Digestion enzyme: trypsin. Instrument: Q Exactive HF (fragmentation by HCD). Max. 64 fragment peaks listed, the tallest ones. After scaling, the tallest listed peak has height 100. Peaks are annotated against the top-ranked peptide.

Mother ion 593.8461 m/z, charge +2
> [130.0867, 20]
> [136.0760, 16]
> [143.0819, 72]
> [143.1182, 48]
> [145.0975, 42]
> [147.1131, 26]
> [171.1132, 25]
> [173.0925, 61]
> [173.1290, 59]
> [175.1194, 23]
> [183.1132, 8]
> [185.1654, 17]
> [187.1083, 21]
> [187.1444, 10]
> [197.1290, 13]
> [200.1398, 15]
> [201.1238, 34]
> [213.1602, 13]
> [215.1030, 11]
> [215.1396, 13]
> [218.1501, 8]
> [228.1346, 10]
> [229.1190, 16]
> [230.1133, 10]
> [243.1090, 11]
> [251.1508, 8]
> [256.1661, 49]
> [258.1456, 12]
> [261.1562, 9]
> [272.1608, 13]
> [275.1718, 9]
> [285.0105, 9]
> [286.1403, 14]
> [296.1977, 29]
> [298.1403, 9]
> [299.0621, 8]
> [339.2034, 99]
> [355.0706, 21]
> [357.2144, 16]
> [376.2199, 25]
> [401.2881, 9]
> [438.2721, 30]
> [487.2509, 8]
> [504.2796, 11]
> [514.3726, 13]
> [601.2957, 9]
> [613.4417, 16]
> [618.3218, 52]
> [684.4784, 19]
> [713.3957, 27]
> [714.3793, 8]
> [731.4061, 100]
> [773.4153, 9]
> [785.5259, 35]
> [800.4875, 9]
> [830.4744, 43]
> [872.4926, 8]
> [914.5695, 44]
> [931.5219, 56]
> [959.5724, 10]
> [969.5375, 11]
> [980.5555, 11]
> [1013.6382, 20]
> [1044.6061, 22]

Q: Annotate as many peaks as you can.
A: 130.09 [y1-NH3], 143.08 [b1], 147.11 [y1], 173.13 [int(TV-CO)], 183.11 [int(TV-H2O)], 185.17 [int(VI-CO)], 187.14 [int(LT-CO)], 197.13 [int(LT-H2O)], 200.14 [int(IN-CO)], 201.12 [int(TV)], 213.16 [int(VI)], 215.14 [int(LT)], 228.13 [int(IN)], 230.11 [int(QT)], 243.11 [int(NQ)], 256.17 [b2], 258.15 [y2-NH3], 275.17 [y2], 339.20 [b3-H2O], 357.21 [b3], 376.22 [y3], 438.27 [b4-H2O], 487.25 [y4-NH3], 504.28 [y4], 601.30 [y5-NH3], 618.32 [y5], 713.40 [y6-H2O], 714.38 [y6-NH3], 731.41 [y6], 830.47 [y7], 931.52 [y8], 1044.61 [y9]

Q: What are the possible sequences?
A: (carb)-VLTVINQTQK
Probability correct: 90%
Close rivals: -

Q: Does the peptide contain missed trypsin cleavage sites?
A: Count: 0.

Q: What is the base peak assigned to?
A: m/z 731.4061 is assigned as y6, that is, the last 6 residues (INQTQK), charge 1+.